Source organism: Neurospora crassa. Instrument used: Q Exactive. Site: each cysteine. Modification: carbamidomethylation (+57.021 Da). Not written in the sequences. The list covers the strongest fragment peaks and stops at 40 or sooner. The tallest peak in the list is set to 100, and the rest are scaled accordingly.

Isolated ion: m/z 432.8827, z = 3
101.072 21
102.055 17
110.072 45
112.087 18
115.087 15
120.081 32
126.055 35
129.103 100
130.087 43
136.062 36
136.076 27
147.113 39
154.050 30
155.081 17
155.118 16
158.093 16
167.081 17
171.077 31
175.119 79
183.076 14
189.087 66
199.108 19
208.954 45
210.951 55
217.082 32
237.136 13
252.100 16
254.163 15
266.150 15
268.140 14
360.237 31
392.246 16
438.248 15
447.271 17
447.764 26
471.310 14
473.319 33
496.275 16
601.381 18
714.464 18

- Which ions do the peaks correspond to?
  175.119,y(1)+
189.087,a(2)+
473.319,y(4)+
217.082,b(2)+
360.237,y(3)+
101.072,Imm-Q
112.087,Imm-R-NH3
714.464,y(6)+
601.381,y(5)+
102.055,Imm-E
392.246,y(7)-H3PO4++
158.093,y(1)-NH3+

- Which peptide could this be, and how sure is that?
  SEAQS[Phospho]LQLGKR, probability 0.95

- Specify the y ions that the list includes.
  y1, y3, y4, y5 and y6.

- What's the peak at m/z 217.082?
  m/z 217.082 is due to b(2)+, that is, the first 2 residues (SE), charge 1+.

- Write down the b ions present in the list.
  b2.